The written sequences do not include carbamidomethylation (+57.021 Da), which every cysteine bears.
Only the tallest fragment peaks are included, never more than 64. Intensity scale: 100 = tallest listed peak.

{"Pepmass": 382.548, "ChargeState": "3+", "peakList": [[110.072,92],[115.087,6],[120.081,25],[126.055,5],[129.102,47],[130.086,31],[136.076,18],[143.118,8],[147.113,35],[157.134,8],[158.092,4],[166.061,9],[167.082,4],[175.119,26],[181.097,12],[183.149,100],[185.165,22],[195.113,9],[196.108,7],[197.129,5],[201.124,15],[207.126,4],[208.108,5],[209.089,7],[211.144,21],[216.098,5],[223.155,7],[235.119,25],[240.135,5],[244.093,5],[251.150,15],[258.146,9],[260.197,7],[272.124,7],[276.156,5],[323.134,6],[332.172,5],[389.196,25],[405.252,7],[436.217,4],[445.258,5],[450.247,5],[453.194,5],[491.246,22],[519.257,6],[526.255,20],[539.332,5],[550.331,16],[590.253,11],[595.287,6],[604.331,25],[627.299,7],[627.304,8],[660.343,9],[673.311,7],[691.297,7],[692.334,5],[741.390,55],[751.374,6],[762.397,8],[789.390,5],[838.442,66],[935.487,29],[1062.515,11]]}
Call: PLPPHLTNEK
P(correct): 99%
Modifications: none; Elemental formula: C52H84N14O15; Monoisotopic mass: 1144.6241 Da; Share of listed intensity explained: 63%; Neutral mass: 1144.622 Da; Stretches of unproven order: P1-L2, T7-N8
Peak annotations:
mz,ion
110.072,imm(H)
129.102,y1-H2O+
130.086,y1-NH3+
147.113,y1+
183.149,a2+
195.113,int(PP)
207.126,int(PH-CO)
211.144,b2+
216.098,int(TN)
223.155,int(HL-CO)
235.119,int(PH)
244.093,int(NE)
251.150,int(HL)
258.146,y2-H2O+
276.156,y2+
332.172,int(PPH)
405.252,b4+
445.258,int(LPPH)
491.246,y4+
604.331,y5+
660.343,int(PPHLTN)
692.334,int(PHLTNE)
741.390,y6+
838.442,y7+
935.487,y8+

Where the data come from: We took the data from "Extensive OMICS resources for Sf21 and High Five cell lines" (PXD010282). The study's record names Spodoptera frugiperda and Trichoplusia ni. Sample details: strain: Sf21; material: cells; extract: tryptic peptides, high pH reversed-phase prefractionated; method: MaxQuant Andromeda peak list, HCD FTMS. Cleavage enzyme: trypsin. Peaks come from MaxQuant's processed lists, in which most multiply charged fragments are given as 1+.